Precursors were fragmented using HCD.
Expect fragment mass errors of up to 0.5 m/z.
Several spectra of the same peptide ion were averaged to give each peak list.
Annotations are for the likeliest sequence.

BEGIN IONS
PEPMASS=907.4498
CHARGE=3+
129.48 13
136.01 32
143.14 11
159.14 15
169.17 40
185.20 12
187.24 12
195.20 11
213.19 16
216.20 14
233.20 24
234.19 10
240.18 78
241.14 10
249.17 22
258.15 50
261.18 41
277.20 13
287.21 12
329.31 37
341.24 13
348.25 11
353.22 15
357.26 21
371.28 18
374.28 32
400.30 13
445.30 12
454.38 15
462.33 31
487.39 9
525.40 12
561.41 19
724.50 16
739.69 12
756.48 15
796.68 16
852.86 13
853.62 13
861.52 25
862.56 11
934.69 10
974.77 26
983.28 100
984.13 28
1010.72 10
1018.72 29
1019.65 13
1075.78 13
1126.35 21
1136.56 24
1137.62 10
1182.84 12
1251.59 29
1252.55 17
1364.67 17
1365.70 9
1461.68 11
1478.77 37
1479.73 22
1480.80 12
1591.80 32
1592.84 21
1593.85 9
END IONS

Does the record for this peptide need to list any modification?
Yep: carbamidomethylation on C16.

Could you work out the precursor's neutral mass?
2719.328 Da, obtained as 3 × (m/z − 1.00728).

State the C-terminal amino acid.
The residue is lysine (K).

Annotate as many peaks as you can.
234.19 is y2 | 348.25 is y3 | 462.33 is y4 | 561.41 is y5 | 724.50 is y6 | 861.52 is y7 | 1136.56 is y9 | 1251.59 is y10 | 1364.67 is y11 | 1478.77 is y12 | 1591.80 is y13 | 796.68 is y13++ | 852.86 is y14++ | 934.69 is y15++ | 983.28 is y16++ | 1018.72 is y17++ | 1075.78 is y18++ | 1126.35 is y19++ | 1182.84 is y20++ | 187.24 is b2 | 258.15 is b3 | 357.26 is b4 | 756.48 is b8 | 853.62 is b9 | 216.20 is y2-H2O | 445.30 is y4-NH3 | 1461.68 is y12-NH3 | 169.17 is b2-H2O | 240.18 is b3-H2O | 159.14 is a2 | 329.31 is a4 | 136.01 is immonium Y | 862.56 is y7 isotope | 1137.62 is y9 isotope | 1252.55 is y10 isotope | 1365.70 is y11 isotope | 1479.73 is y12 isotope | 1592.84 is y13 isotope

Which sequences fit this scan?
#1 VSAVLTNAPYILNLDC(cam)DHYVNNSK (0.99)

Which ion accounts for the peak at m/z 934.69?
The ion observed at m/z 934.69 is y15++. It represents the last 15 residues (YILNLDCDHYVNNSK), charge 2+.

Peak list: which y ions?
y2, y3, y4, y5, y6, y7, y9, y10, y11, y12, y13, y14, y15, y16, y17, y18, y19 and y20.

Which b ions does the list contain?
b2, b3, b4, b8 and b9.

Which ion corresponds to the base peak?
For m/z 983.28, the assignment is y16++: the last 16 residues (PYILNLDCDHYVNNSK), charge 2+.